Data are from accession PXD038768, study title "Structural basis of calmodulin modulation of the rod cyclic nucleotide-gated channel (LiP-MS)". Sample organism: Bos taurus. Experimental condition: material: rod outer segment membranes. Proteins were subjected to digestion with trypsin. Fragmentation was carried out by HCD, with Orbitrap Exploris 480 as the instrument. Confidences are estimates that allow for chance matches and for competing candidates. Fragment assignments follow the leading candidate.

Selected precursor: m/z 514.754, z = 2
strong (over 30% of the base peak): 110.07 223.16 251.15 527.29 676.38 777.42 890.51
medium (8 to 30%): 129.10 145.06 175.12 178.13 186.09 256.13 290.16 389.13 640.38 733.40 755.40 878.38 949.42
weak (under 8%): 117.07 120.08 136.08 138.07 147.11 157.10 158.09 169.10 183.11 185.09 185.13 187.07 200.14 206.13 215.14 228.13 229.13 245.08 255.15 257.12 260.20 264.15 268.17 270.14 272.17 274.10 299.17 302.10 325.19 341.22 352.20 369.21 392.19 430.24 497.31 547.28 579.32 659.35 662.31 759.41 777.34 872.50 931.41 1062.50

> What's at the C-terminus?
The residue is arginine (R).

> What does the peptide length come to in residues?
Number of residues: 10.

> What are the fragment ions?
175.12 = y1 +R, 272.17 = y2 +P, 430.24 = y4 +SA, 527.29 = y5 +P, 264.15 = y5^2, 640.38 = y6 +L, 755.40 = y7 +D, 145.06 = b2 +SG, 274.10 = b3 +E, 389.13 = b4 +D, 158.09 = y1-NH3, 255.15 = y2-NH3, 117.07 = a2

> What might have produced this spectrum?
SGEDLPSAPR [0.99]